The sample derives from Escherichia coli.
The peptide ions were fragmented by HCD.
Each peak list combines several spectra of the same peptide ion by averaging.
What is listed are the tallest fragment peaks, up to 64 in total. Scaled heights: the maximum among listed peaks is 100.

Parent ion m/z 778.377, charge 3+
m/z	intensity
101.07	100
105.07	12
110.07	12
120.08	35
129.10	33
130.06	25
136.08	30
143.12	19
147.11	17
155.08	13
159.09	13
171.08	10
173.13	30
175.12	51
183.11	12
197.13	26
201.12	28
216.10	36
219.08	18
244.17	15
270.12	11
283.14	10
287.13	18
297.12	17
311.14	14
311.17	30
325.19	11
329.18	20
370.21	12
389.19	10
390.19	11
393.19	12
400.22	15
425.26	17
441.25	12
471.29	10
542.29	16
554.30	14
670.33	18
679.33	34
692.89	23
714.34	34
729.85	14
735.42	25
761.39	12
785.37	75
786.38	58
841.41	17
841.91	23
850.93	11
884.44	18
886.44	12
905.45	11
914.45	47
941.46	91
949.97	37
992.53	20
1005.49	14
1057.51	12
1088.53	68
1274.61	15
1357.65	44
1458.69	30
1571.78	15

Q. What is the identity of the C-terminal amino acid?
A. Arginine (R).

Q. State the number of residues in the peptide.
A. 20 amino acid residues.

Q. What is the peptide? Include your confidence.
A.
1) LSQAGAQLM(+15.99)T(+42.01)WFGVAC(+57.02)ELHR (confident, 98%)

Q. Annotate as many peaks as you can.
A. imm. Q = 101.07, y8 = 941.46, y6 = 785.37, y9 = 1088.53, y6 iso1 = 786.38, y1 = 175.12, imm. F = 120.08, y5 = 714.34, a2 = 173.13, b3-H2O = 311.17, b2 = 201.12, b3 = 329.18, y7 = 884.44, int(SQA) = 287.13, y3 = 425.26, y10 = 1274.61, b4 = 400.22, y4 = 554.30, imm. W = 159.09, imm. H = 110.07, int(GAQL) = 370.21, y6++ = 393.19, b2-H2O = 183.11, int(QLM(+15.99)) = 389.19

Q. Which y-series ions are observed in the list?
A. y1, y3, y4, y5, y6, y7, y8, y9 and y10.

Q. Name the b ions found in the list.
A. b2, b3 and b4.